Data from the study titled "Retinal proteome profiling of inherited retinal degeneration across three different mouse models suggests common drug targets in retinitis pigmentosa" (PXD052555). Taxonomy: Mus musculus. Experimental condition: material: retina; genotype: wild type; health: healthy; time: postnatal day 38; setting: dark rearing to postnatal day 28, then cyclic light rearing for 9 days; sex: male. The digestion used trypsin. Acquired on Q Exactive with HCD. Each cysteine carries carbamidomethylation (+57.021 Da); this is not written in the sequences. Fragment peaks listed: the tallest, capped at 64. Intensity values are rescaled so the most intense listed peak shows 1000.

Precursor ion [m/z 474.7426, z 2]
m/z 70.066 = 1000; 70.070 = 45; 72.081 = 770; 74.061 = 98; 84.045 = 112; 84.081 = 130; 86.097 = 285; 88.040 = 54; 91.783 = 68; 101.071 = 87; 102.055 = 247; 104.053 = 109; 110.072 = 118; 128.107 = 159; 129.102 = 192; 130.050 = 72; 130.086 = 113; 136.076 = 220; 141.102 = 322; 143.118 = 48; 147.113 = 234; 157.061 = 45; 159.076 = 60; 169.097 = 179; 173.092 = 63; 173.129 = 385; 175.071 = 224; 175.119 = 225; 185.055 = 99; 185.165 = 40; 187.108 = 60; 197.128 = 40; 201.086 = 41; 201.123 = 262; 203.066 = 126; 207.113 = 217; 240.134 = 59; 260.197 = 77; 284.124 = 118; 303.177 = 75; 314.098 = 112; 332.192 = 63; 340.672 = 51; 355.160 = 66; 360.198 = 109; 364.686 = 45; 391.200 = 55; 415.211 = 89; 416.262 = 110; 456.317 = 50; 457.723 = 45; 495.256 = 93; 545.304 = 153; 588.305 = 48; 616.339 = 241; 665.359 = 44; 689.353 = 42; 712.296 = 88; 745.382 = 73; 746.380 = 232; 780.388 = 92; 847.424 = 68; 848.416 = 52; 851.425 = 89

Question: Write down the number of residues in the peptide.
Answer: 9 residues.

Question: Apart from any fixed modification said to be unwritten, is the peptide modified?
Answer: No.

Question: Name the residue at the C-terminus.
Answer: It is lysine (K).

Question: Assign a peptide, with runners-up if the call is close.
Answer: PADAVYGQK, probability 0.99

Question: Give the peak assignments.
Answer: 147.113 -> y1; 332.192 -> y3; 495.256 -> y4; 665.359 -> y6; 780.388 -> y7; 851.425 -> y8; 169.097 -> b2; 284.124 -> b3; 355.160 -> b4; 129.102 -> y1-18; 130.086 -> y1-17; 141.102 -> a2; 391.200 -> internal AVYG; 70.066 -> imm(P); 72.081 -> imm(V); 84.045 -> imm(Q-17); 84.081 -> imm(K-17); 88.040 -> imm(D); 101.071 -> imm(Q); 136.076 -> imm(Y)

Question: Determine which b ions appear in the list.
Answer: b2, b3 and b4.

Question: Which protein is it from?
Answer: Ras GTPase-activating protein-binding protein 1 (G3bp1, P97855), residues 51 to 59.

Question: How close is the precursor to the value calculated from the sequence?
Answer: The calculated m/z equals 474.7429; accordingly, the error equals -0.6 ppm.